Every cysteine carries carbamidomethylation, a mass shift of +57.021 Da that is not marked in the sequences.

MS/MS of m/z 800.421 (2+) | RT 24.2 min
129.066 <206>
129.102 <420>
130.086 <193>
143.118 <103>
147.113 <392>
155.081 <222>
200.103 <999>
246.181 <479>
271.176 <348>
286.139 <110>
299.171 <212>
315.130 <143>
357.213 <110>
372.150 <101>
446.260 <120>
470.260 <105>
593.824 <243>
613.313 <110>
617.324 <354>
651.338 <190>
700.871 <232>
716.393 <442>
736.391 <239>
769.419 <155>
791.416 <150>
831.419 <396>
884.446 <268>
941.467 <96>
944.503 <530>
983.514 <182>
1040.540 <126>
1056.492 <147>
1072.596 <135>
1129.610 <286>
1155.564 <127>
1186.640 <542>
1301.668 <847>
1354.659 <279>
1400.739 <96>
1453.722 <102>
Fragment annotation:
y1: 147.11
y2: 246.18
y4: 446.26
y6: 617.32
y7: 716.39
y8: 831.42
y9: 944.50
y10: 1072.60
y11: 1129.61
y12: 1186.64
y12 2+: 593.82
y13: 1301.67
y13 2+: 651.34
y14: 1400.74
y14 2+: 700.87
y15 2+: 736.39
b2: 129.07
b3: 200.10
b4: 299.17
b9: 769.42
b10: 884.45
b11: 983.51
b12: 1040.54
b14 2+: 613.31
b15: 1354.66
b16: 1453.72
y1-H2O: 129.10
y1-NH3: 130.09
y3-H2O: 357.21
a4: 271.18
precursor-H2O 2+: 791.42
internal-AVD: 286.14
internal-NAE: 315.13
internal-GNAE: 372.15
Sequence: GAAVDGGKLDVGNAEVK 0.99
Chemical formula: C67H114N20O25; Monoisotopic mass: 1598.8264 Da; Species: Homo sapiens; Measured neutral mass: 1598.827 Da; Order not shown by the fragments: G1-A2

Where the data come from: The sample is from Homo sapiens. The enzyme used for digestion was trypsin. Measured on Q Exactive (HCD).